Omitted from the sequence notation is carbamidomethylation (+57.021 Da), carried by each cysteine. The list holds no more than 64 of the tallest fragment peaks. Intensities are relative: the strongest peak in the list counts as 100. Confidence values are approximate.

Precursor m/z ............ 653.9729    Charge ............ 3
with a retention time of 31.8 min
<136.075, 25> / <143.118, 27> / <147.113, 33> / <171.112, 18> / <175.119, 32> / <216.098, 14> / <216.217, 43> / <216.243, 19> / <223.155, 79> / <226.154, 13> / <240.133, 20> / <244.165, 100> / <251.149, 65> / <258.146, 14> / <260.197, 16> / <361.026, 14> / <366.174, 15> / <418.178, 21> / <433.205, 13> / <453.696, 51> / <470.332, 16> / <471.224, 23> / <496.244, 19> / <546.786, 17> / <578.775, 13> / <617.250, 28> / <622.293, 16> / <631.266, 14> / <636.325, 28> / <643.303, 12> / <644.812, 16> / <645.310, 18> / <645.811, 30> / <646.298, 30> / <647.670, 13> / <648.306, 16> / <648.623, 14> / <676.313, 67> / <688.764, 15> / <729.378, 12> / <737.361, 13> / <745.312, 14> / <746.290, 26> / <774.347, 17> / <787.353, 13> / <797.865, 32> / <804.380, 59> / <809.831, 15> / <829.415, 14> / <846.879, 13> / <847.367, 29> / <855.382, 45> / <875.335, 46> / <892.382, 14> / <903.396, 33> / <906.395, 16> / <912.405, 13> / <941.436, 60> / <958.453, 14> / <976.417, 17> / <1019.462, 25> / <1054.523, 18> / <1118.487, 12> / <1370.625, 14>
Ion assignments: 175.12 = y1, 223.16 = a2, 251.15 = b2, 366.17 = b3, 418.18 = b7^2+, 453.70 = b8^2+, 471.22 = y8^2+, 578.78 = b10^2+, 648.31 = parent-NH3^3+, 676.31 = y6, 787.35 = y7-NH3, 797.87 = y14^2+, 804.38 = y7, 846.88 = y15-NH3^2+, 855.38 = y15^2+, 903.40 = y16-NH3^2+, 906.40 = b8, 941.44 = y8, 1019.46 = b9, 1054.52 = y9, 1370.63 = y12
Best hit: HLN(deam)SHMNALHQGMQANR
Assignment confidence: confident
Mods: deamidation on N3; Formula: C79H126N30O25S2; Error: +0.9 ppm; Matched intensity: 44%; Bonds covered: 9 of 16; Species: Mus musculus

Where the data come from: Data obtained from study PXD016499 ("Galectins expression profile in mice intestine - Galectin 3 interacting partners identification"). Organism of origin: Mus musculus. Cleavage enzyme: trypsin. MS/MS fragmentation: HCD.